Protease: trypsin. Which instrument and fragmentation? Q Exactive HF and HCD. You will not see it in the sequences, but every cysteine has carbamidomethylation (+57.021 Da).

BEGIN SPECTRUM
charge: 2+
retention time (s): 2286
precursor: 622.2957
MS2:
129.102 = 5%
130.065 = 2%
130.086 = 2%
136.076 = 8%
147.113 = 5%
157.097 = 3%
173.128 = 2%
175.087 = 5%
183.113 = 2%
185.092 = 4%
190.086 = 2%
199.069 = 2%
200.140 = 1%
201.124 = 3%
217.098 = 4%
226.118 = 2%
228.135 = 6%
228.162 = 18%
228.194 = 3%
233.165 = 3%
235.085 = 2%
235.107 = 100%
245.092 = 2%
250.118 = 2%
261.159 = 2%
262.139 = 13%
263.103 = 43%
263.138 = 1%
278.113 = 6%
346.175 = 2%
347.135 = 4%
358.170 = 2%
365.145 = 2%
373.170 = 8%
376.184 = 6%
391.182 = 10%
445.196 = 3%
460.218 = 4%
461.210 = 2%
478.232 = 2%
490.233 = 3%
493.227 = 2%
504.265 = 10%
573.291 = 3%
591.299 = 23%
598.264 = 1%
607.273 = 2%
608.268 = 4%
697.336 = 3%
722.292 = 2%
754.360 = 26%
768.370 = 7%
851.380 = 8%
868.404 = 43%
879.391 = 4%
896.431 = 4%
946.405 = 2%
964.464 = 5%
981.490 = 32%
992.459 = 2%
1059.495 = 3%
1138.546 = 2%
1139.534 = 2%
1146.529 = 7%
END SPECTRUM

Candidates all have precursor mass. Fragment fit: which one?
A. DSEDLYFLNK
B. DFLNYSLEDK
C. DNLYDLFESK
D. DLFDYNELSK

B, DFLNYSLEDK. Number of matched b and y ions: 2 for A, 11 for B, 1 for C and 3 for D.

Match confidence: very strong, 99%
Explained peaks: 129.102 = y1-H2O+ | 130.086 = y1-NH3+ | 136.076 = Y immonium | 147.113 = y1+ | 173.128 = SL-CO internal | 183.113 = SL-H2O internal | 200.140 = LN-CO internal | 201.124 = SL internal | 228.135 = LN internal | 233.165 = FL-CO internal | 235.107 = a2+ | 245.092 = b2-H2O+ | 250.118 = NY-CO internal | 261.159 = FL internal | 262.139 = y2+ | 263.103 = b2+ | 278.113 = NY internal | 347.135 = NYS-H2O internal | 365.145 = NYS internal | 373.170 = y3-H2O+ | 376.184 = b3+ | 391.182 = y3+ | 478.232 = LNYS internal | 490.233 = b4+ | 493.227 = YSLE internal | 504.265 = y4+ | 573.291 = y5-H2O+ | 591.299 = y5+ | 754.360 = y6+ | 851.380 = y7-NH3+ | 868.404 = y7+ | 964.464 = y8-NH3+ | 981.490 = y8+